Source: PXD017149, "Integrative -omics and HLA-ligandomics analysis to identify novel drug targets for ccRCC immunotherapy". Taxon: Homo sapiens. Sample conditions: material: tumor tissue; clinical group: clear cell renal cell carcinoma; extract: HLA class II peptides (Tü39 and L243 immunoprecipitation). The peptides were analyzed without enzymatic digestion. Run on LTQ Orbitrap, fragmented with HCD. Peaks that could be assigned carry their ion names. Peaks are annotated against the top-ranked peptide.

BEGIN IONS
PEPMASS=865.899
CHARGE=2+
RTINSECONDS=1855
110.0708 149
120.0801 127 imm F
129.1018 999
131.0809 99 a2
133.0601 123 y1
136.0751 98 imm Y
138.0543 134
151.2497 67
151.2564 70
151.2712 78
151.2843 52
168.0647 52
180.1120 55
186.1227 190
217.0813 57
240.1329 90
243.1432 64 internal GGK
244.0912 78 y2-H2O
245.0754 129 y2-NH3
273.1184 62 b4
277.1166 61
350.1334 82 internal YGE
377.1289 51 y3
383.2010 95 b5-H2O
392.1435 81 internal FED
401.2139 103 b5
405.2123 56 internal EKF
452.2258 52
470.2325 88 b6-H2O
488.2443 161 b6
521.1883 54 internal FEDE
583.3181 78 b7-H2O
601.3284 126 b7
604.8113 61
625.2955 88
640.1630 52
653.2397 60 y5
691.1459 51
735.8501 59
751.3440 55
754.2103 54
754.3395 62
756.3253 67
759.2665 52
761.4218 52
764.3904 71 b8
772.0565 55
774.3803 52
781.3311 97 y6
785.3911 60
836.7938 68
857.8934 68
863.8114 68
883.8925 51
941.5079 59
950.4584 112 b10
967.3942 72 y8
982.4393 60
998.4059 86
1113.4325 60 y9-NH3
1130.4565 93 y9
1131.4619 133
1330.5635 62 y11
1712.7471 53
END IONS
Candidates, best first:
1. GTGGKSIYGEKFEDEN, 99%
Modified residues: none
Elemental formula: C74H111N19O29
Monoisotopic mass: 1729.7795 Da
Bonds covered: 9 of 15
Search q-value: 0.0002
Species: Homo sapiens
Order not shown by the fragments: G1-G4, G9-E10, F12-E13, D14-E15